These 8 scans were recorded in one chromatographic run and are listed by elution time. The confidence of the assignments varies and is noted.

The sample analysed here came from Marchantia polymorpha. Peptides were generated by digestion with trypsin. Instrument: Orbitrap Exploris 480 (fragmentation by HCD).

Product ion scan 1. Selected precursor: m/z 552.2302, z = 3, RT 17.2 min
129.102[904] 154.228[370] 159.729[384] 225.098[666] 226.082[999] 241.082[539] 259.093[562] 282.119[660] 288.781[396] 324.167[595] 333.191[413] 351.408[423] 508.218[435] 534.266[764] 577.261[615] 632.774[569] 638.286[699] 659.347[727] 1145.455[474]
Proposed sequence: unassigned

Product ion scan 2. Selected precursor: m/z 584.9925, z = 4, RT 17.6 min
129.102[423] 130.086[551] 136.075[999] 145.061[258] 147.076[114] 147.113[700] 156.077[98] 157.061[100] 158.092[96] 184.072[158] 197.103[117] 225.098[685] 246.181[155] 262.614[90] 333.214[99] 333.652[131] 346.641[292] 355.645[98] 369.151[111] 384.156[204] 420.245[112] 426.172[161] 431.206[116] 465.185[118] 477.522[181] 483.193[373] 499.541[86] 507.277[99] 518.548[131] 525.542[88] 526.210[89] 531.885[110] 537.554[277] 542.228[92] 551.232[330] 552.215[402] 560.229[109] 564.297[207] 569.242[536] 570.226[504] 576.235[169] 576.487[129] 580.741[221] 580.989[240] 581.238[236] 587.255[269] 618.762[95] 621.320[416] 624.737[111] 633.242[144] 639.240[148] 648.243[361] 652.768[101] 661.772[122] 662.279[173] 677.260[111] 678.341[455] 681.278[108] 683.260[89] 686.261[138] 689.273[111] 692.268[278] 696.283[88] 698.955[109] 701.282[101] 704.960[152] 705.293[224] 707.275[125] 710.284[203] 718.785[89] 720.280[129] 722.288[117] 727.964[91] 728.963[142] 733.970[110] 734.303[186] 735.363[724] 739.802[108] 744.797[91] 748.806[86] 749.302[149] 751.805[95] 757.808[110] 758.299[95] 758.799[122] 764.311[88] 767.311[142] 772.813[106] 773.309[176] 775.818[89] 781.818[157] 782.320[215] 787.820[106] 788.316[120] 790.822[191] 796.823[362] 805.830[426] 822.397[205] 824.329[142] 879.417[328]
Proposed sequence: unassigned

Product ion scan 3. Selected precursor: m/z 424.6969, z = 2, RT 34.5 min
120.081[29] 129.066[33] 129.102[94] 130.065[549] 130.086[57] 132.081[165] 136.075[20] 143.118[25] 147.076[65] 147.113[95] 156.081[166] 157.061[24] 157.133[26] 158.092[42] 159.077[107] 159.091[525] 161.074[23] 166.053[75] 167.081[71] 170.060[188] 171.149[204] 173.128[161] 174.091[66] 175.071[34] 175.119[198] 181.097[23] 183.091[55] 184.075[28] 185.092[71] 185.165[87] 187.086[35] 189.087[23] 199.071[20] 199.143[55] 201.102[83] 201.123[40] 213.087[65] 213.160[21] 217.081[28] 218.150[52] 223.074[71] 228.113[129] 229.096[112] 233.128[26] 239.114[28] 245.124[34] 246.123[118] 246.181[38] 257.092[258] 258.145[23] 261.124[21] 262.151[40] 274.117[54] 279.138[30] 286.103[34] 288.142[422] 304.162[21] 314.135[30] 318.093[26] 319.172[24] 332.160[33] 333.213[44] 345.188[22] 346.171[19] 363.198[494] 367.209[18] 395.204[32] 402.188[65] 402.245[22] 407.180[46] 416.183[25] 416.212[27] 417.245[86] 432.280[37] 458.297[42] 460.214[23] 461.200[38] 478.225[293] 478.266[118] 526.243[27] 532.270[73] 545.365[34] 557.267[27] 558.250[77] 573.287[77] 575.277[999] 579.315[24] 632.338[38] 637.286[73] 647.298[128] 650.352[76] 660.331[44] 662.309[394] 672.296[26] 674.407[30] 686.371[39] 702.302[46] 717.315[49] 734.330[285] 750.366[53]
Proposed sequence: WSPSTDR
Certainty: fair
Fragment assignments:
- y(5), 575.277
- imm W, 159.091
- y(5)^2, 288.142
- y(6), 662.309
- y(4), 478.225
- y(1), 175.119
- a(2), 246.123
- y(5)-NH3, 558.250
- b(2), 274.117
- y(1)-NH3, 158.092
- y(4)-NH3, 461.200
- y(5)-H2O^2, 279.138
- y(5)-H2O, 557.267
- precursor-NH3^2, 416.183
- y(4)-H2O, 460.214

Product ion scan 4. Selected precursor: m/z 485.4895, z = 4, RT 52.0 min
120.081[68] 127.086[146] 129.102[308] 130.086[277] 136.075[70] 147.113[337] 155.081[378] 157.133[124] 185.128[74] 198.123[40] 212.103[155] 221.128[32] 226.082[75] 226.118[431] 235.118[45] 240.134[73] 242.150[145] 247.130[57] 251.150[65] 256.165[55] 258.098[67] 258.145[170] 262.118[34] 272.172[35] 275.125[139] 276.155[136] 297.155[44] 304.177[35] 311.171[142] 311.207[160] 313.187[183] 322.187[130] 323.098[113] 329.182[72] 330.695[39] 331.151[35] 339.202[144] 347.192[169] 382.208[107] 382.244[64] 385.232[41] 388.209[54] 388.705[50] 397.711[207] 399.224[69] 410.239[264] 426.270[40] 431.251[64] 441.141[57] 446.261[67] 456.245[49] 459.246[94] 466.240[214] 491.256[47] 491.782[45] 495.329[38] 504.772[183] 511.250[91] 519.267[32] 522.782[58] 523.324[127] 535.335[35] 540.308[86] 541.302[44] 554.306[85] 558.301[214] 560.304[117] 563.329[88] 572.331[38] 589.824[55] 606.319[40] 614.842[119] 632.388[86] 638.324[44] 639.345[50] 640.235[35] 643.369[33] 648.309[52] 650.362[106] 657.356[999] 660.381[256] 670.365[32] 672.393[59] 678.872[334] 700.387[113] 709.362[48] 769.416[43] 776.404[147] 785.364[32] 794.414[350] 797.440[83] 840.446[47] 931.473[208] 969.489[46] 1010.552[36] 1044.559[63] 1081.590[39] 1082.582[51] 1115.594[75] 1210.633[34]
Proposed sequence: none found

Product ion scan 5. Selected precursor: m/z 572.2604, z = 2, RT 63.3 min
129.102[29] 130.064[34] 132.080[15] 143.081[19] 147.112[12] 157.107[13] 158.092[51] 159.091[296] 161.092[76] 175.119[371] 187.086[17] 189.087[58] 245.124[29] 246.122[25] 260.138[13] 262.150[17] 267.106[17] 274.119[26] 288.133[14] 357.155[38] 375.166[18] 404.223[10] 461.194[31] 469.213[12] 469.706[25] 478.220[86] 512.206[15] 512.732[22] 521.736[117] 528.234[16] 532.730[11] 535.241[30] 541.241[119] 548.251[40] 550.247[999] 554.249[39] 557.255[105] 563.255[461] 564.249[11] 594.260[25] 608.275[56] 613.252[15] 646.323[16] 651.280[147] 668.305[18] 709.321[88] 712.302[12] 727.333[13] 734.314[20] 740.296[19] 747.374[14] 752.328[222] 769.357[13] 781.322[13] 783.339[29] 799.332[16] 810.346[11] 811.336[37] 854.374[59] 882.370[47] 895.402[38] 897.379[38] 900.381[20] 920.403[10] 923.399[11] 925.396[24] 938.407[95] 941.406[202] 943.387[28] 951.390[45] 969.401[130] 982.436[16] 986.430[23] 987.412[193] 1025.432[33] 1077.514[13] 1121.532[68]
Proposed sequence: no reliable match

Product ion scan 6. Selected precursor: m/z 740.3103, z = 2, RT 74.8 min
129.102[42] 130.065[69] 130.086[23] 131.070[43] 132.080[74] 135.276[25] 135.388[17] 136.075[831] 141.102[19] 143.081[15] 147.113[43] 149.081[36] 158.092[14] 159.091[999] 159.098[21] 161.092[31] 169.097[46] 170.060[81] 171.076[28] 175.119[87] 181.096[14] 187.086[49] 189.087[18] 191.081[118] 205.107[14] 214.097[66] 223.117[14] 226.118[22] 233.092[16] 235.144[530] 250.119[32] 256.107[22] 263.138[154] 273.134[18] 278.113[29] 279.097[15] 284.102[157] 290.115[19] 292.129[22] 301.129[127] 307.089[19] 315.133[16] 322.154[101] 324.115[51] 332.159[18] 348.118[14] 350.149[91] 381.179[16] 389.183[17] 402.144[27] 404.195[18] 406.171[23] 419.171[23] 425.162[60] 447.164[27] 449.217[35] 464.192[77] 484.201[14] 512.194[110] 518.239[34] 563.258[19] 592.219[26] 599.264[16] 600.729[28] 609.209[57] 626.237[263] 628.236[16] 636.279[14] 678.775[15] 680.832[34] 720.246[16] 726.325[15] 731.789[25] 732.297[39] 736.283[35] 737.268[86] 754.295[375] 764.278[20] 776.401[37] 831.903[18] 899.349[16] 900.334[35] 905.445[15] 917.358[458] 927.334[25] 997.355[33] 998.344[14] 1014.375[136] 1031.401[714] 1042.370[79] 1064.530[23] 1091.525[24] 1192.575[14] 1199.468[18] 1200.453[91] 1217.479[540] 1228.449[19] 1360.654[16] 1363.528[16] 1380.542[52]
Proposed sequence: unknown

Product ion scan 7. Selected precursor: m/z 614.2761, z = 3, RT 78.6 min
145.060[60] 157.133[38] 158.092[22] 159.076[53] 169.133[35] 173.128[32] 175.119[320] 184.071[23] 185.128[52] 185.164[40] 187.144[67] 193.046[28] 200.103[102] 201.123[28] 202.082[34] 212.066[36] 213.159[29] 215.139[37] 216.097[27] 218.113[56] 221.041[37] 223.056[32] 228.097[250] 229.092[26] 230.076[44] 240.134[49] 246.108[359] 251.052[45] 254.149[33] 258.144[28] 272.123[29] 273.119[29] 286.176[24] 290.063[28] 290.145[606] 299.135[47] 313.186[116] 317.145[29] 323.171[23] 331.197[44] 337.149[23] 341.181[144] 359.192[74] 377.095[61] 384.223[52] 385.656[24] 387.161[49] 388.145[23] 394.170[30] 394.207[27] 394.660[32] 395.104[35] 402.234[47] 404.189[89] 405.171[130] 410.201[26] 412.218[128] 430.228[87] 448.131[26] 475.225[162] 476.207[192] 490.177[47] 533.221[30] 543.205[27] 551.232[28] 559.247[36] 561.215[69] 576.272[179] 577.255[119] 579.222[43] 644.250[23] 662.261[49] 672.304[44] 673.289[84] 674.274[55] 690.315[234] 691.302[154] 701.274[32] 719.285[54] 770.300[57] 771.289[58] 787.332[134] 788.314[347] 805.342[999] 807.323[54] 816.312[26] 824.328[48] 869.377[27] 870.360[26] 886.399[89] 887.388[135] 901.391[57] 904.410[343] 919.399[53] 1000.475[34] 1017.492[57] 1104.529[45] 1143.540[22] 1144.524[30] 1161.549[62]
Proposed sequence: not identified

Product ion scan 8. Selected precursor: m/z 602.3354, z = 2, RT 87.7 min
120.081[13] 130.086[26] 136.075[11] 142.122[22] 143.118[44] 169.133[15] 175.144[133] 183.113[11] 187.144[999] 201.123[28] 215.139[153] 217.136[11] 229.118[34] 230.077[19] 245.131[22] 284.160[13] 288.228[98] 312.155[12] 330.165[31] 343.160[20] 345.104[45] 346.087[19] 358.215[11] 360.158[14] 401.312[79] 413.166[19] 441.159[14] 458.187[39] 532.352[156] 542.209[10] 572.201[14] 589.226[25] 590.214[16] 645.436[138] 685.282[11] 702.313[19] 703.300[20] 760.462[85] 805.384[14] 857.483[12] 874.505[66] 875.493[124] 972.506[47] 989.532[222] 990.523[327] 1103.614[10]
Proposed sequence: none found